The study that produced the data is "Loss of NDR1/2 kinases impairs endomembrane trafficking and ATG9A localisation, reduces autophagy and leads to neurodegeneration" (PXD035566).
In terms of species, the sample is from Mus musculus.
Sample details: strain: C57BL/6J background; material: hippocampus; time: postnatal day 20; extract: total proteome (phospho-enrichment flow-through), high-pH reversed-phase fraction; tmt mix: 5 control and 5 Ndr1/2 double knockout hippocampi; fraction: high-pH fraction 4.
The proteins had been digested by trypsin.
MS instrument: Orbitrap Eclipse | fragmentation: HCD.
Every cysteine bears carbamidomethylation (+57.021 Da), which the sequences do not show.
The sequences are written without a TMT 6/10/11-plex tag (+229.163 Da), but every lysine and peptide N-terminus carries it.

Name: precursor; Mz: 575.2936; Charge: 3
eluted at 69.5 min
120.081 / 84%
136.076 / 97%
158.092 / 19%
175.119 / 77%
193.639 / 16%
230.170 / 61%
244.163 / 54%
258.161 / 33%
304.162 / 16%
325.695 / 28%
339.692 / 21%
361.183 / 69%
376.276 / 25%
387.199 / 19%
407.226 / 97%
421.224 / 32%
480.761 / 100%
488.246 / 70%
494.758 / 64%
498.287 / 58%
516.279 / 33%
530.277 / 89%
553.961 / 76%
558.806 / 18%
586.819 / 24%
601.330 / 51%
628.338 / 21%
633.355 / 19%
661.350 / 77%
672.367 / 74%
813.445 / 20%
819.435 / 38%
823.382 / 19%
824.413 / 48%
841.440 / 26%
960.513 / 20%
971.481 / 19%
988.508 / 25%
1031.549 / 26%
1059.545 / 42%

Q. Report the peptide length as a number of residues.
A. It contains 11 residues.

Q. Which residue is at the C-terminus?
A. Arginine (R)

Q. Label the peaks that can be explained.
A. 120.081 -> immonium F; 136.076 -> immonium Y; 158.092 -> y1-NH3; 175.119 -> y1; 193.639 -> b1²⁺; 230.170 -> intact tag; 258.161 -> b2²⁺; 304.162 -> y2; 339.692 -> b3²⁺; 387.199 -> y3-CH4SO; 421.224 -> b4²⁺; 488.246 -> y4-CH4SO; 494.758 -> b5²⁺; 498.287 -> b2-NH3; 530.277 -> b6²⁺; 553.961 -> prec-CH4SO³⁺; 586.819 -> b7²⁺; 601.330 -> y5-CH4SO; 628.338 -> b8-H2O²⁺; 661.350 -> b3-NH3; 672.367 -> y6-CH4SO; 813.445 -> a4; 819.435 -> y7-CH4SO; 824.413 -> b4-NH3; 841.440 -> b4; 960.513 -> a5; 971.481 -> b5-NH3; 988.508 -> b5; 1031.549 -> a6; 1059.545 -> b6

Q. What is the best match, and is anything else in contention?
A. REYYFAITM[+15.9949]ER, firm, 99%

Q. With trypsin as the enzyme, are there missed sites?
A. 1 missed: after R1.